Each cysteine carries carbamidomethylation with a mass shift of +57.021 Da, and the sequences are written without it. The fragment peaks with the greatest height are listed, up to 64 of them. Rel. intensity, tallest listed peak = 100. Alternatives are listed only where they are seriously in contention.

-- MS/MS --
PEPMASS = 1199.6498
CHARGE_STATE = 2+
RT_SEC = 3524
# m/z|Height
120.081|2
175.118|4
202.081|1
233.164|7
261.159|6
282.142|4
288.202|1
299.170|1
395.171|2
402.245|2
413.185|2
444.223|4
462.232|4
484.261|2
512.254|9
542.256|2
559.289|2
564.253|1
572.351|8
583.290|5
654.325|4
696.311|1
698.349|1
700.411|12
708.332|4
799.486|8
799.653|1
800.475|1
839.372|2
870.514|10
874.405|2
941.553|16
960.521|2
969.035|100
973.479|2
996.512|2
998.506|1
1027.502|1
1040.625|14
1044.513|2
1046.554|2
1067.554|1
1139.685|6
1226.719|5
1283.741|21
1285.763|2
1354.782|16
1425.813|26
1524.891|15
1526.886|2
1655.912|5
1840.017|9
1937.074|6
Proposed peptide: FISNPPSMVAAGSVVAAVQGLNLR, probability 99%
PTMs: none
Chemical formula: C106H176N30O31S
Monoisotopic mass: 2397.2838 Da
Backbone bonds with an ion: 19 of 23
Source protein: G1/S-specific cyclin-D1 (CCND1, P24385)
Residues: 195-218
Taxon: Homo sapiens
Residues the ladder does not order: F1-I2, S3-N4, P6-S7, G20-L21
Labelled peaks:
969.035  y20++
1425.813  y15
1283.741  y13
1354.782  y14
941.553  y9
1524.891  y16
1040.625  y10
700.411  y6
870.514  y8
1840.017  y19
512.254  internal-PPSMV
572.351  y5
799.486  y7
233.164  a2
261.159  b2
1937.074  y20
1139.685  y11
1655.912  y17
1226.719  y12
583.290  internal-PPSMVA
462.232  b4
282.142  internal-PPS
444.223  b4-H2O
175.118  y1
120.081  imm. F
402.245  y3
973.479  b9
413.185  internal-PPSM
874.405  b8
559.289  b5
1044.513  b10
960.521  y20-NH3++
542.256  b5-NH3
288.202  y2
1027.502  b10-NH3
299.170  internal-AVQ
202.081  internal-SN

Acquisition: Sample source (organism): Homo sapiens. The protein sample was treated with trypsin for digestion. Fragmentation: HCD.